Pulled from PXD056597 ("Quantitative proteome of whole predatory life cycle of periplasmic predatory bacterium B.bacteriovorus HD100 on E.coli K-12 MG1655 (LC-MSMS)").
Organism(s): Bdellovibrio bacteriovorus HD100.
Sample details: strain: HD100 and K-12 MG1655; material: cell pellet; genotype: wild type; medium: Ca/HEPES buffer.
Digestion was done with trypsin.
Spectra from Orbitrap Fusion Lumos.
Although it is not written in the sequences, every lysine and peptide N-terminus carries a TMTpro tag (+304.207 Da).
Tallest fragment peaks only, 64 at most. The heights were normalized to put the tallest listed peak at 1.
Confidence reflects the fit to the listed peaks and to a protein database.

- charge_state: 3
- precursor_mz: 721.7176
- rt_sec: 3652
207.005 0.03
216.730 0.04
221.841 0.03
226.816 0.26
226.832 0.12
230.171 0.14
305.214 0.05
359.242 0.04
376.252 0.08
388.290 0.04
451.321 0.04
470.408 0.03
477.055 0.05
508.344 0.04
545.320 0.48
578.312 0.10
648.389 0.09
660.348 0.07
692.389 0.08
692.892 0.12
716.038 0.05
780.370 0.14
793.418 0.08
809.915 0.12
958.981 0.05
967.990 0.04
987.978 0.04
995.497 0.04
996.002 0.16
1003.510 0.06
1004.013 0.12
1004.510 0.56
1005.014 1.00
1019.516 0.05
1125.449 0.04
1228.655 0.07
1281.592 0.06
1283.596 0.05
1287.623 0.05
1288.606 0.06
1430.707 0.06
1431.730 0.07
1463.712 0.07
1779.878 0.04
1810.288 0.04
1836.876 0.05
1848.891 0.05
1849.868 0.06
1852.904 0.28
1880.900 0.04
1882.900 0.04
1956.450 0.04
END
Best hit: ASDSDQYKDWALR 99%
Modifications: only the fixed ones | Formula: C83[13C]14H149N21[15N]4O30 | Monoisotopic mass: 2162.1253 Da | Share of listed intensity explained: 25% | Backbone bonds with an ion: 6 of 12 | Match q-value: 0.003 | Organism: Bdellovibrio bacteriovorus
Fragment assignments: 305.214 [whole tag]; 359.242 [y3]; 376.252 [b1]; 545.320 [y4]; 578.312 [b3]; 660.348 [y5]; 692.389 [y8^2]; 692.892 [y8^2 13C]; 716.038 [precursor-NH3^3]; 780.370 [b5]; 793.418 [y10^2]; 809.915 [b9^2]